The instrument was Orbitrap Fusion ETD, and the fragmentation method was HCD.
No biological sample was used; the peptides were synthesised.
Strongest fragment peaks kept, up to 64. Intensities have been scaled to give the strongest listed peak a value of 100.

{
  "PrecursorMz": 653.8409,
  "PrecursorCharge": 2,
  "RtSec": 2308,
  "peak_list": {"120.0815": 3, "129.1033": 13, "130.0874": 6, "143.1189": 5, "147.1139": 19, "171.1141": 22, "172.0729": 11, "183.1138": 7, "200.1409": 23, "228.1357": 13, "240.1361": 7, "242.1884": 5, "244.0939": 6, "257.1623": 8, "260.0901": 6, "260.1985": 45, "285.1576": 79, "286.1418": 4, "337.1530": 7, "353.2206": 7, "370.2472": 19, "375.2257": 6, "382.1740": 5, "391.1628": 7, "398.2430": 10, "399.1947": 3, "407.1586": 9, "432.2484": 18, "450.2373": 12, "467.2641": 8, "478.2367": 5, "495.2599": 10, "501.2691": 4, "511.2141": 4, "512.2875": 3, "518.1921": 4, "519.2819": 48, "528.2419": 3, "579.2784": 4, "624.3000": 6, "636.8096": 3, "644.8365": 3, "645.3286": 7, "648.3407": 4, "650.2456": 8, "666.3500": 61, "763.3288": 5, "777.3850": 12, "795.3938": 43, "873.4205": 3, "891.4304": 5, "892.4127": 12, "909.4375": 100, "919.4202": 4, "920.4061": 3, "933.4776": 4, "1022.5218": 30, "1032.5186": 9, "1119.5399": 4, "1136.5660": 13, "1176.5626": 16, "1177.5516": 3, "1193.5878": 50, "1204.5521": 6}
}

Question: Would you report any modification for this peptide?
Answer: No reportable modification.

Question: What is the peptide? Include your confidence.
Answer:
1. IGNLNEFSGDLK - 99%

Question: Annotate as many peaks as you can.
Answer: y8 = 909.4375, b3 = 285.1576, y6 = 666.3500, y11 = 1193.5878, y5 = 519.2819, y2 = 260.1985, y7 = 795.3938, y9 = 1022.5218, internal NL-CO = 200.1409, b2 = 171.1141, y1 = 147.1139, a4 = 370.2472, y4 = 432.2484, y11-NH3 = 1176.5626, y10 = 1136.5660, y1-H2O = 129.1033, internal NL = 228.1357, y8-NH3 = 892.4127, y7-H2O = 777.3850, internal GN = 172.0729, b5-NH3 = 495.2599, b4 = 398.2430, internal FSGD = 407.1586, a3 = 257.1623, prec-NH3^2 = 645.3286, internal NEF = 391.1628, b6-NH3 = 624.3000, y3 = 375.2257, internal SGD = 260.0901, y1-NH3 = 130.0874, internal NE = 244.0939, a2 = 143.1189, y8-H2O = 891.4304, y2-H2O = 242.1884, y6-H2O = 648.3407, internal GDL = 286.1418, y10-NH3 = 1119.5399, y5-H2O = 501.2691, y11-NH3 iso1 = 1177.5516, b5 = 512.2875, imm F = 120.0815, internal GNLN = 399.1947, prec-H2O^2 = 644.8365

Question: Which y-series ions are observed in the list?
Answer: y1, y2, y3, y4, y5, y6, y7, y8, y9, y10 and y11.

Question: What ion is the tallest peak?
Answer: Peak m/z 909.4375 -> y8: the last 8 residues (NEFSGDLK), charge 1+.